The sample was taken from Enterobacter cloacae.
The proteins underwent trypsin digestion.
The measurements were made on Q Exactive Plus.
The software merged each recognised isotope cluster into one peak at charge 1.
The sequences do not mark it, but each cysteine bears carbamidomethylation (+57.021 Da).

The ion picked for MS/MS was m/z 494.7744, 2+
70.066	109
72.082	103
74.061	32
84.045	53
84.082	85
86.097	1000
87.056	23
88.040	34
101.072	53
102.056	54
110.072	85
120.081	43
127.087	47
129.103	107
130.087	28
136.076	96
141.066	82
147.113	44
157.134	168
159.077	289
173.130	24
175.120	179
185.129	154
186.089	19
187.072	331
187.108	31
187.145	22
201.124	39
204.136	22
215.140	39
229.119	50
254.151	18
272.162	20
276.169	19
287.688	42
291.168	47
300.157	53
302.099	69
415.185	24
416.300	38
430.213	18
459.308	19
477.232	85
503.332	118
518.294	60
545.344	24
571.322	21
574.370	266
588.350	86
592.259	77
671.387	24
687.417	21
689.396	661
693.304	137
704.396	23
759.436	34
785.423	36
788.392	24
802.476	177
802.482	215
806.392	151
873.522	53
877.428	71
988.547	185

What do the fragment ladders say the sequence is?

Charge 2+ and m/z 494.7744 put the neutral mass of the precursor at 987.534 Da.

The y series goes from the C-terminus, and its starting value is water plus a proton (19.018):
y1 175.120: +156.102 = R
y3 416.300: +241.180 = perhaps K + L/I (order unknown)
y4 503.332: +87.032 = S
y5 574.370: +71.038 = A
y6 689.396: +115.026 = D
y7 802.476: +113.080 = L/I
y8 873.522: +71.046 = A
Beyond the last y ion, up to the whole peptide (MH+): 115.02 = D

Reading the b ions from the N-terminus, with a proton (1.007) as the start:
b? 187.072: +186.065 = perhaps W, or A + D, or E + G (order unknown)
b? 300.157: +113.085 = L/I
b? 415.185: +115.028 = D

From these steps alone: DALDAS<241.180>R. Read L as L or I.

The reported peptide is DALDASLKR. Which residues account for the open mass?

LK accounts for the 241.180 gap (calc. 241.179).
Peptide mass: 987.535 Da (calculated).

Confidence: firm
Ion assignments:
| m/z | ion |
|---|---|
| 175.120 | y1 |
| 416.300 | y3 |
| 503.332 | y4 |
| 574.370 | y5 |
| 287.688 | y5^2 |
| 689.396 | y6 |
| 802.476 | y7 |
| 873.522 | y8 |
| 187.072 | b2 |
| 300.157 | b3 |
| 415.185 | b4 |
| 671.387 | y6-H2O |
| 88.040 | a1 |
| 159.077 | a2 |
| 272.162 | a3 |
| 988.547 | precursor |
| 157.134 | AL-CO internal |
| 173.130 | SL-CO internal |
| 185.129 | AL internal |
| 201.124 | SL internal |
| 229.119 | LD internal |
| 84.082 | immonium K-NH3 |
| 86.097 | immonium L/I |